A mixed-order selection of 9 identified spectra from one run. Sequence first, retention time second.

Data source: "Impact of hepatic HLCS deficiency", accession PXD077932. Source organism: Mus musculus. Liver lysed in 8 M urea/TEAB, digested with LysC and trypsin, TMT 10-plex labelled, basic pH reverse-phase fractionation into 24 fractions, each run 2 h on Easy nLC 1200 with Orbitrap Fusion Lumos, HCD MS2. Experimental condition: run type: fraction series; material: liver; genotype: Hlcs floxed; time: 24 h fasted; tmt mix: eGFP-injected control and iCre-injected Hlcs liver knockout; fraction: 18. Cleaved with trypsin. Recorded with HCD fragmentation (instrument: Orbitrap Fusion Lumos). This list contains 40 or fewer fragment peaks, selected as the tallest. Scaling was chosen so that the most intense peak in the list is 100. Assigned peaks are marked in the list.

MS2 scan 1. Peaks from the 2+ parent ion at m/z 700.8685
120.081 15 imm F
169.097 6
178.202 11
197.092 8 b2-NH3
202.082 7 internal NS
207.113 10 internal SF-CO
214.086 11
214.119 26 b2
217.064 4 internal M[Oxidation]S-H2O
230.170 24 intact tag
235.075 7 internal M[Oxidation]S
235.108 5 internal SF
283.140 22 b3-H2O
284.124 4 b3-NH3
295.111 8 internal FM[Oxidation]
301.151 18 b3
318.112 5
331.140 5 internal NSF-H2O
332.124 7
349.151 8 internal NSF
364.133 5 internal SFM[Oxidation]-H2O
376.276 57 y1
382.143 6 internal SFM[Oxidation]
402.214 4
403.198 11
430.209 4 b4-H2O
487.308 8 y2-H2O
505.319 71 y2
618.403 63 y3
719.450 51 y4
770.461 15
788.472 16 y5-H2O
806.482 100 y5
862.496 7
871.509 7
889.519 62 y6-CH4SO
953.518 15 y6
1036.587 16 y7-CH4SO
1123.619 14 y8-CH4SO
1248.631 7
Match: VNSFM[Oxidation]STLEK[TMT6plex], probability 0.99
Elution time: 45.7 minutes

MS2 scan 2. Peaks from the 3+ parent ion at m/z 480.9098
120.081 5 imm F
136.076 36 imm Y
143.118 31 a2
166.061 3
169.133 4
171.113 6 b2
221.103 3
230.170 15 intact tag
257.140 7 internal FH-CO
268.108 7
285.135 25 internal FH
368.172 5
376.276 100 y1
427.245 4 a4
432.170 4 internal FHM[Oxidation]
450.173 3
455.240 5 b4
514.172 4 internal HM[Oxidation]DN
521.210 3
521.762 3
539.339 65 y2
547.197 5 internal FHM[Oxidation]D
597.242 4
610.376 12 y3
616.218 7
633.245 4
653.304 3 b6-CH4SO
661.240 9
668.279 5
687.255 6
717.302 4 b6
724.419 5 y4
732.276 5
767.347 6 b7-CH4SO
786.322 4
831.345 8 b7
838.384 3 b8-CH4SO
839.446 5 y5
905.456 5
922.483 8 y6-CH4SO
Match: AVFHM[Oxidation]DNAYK[TMT6plex], probability 0.99
Elution time: 31.1 minutes

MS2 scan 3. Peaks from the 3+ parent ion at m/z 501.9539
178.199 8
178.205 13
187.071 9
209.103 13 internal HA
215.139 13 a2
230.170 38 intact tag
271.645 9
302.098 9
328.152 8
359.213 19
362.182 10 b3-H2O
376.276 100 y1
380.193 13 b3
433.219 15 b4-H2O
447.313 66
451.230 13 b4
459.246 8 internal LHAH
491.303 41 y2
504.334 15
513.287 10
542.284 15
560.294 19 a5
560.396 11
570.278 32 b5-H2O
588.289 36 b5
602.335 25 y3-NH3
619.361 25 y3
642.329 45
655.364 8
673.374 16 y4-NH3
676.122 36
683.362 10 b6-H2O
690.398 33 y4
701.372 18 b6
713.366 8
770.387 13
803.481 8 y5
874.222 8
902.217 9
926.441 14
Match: ELHAHLLAQDK[TMT6plex], probability 0.99
Elution time: 35.4 minutes

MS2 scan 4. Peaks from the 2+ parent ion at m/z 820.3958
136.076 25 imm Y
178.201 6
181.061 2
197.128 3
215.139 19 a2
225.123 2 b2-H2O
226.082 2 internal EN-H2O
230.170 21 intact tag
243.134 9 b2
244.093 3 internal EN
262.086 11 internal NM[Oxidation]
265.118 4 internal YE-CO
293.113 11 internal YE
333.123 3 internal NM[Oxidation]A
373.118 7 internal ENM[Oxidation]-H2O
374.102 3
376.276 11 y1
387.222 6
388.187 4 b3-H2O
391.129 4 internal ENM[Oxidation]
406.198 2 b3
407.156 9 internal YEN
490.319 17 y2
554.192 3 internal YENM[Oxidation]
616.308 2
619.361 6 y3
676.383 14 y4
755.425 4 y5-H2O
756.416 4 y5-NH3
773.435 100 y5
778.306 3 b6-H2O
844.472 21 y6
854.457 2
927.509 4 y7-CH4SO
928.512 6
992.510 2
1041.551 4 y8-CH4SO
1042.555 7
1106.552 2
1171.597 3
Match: EIYENM[Oxidation]APGENK[TMT6plex], probability 0.99
Elution time: 31.6 minutes

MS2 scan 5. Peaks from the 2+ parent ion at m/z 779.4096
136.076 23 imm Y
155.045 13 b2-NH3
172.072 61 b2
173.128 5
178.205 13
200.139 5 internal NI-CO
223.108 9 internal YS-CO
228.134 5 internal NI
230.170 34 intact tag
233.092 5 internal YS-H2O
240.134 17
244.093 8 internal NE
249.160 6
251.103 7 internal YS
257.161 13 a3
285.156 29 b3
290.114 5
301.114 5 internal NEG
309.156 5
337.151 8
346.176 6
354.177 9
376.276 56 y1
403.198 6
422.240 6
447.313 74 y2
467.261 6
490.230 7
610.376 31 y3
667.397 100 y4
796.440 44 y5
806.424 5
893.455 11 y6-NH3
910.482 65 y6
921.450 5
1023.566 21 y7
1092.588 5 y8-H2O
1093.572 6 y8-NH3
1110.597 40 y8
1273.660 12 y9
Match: GNIYSLNEGYAK[TMT6plex], probability 0.99
Elution time: 51.1 minutes

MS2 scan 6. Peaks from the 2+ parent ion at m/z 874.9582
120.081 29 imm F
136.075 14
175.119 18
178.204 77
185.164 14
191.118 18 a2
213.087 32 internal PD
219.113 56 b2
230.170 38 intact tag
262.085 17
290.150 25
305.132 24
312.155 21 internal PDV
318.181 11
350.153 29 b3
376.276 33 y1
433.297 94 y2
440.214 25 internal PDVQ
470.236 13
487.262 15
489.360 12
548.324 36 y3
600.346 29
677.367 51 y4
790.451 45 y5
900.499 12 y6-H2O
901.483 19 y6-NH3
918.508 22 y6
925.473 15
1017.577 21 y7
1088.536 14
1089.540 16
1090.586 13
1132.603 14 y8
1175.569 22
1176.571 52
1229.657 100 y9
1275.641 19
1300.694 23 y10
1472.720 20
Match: FAMVAPDVQIEDGK[TMT6plex], probability 0.99
Elution time: 60.6 minutes

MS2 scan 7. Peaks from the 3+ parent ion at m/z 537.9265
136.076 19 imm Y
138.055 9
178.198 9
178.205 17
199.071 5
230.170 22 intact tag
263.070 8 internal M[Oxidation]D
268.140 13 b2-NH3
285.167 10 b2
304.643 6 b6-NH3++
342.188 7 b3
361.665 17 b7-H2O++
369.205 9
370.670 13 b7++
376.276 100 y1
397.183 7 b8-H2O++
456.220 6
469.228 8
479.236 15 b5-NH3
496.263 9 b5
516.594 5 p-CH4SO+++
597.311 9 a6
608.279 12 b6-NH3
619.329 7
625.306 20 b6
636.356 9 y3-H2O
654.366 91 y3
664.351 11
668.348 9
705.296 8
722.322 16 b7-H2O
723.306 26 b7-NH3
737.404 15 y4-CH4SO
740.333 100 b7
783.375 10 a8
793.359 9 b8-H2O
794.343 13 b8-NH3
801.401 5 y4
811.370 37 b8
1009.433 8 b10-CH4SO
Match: QRGPGEDAM[Oxidation]DYK[TMT6plex], probability 0.99
Elution time: 25.0 minutes

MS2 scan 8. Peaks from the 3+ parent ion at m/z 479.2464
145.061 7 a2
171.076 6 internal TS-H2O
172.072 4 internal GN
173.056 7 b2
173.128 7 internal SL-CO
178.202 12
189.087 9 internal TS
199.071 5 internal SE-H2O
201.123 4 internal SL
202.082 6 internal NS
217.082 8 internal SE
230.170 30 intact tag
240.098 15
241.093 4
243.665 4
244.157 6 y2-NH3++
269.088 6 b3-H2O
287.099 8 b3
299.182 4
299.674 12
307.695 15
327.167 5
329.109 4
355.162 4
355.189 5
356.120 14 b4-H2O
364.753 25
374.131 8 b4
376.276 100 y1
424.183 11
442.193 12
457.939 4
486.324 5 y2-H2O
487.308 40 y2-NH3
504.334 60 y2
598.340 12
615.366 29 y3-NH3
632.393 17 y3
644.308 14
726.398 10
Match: DGNSLTSEQQK[TMT6plex], probability 0.99
Elution time: 25.2 minutes

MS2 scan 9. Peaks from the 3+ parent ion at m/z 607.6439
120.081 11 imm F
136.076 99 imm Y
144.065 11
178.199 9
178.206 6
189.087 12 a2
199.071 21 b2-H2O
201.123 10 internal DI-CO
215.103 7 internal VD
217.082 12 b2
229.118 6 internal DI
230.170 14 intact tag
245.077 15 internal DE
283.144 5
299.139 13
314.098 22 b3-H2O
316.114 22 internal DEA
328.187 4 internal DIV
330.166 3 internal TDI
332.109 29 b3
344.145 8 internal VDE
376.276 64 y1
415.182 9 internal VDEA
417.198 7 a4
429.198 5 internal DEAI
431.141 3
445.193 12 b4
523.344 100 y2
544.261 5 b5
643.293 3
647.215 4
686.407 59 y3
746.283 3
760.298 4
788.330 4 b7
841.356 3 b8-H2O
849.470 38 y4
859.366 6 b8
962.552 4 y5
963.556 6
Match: DTDIVDEAIYYFK[TMT6plex], probability 0.99
Elution time: 78.7 minutes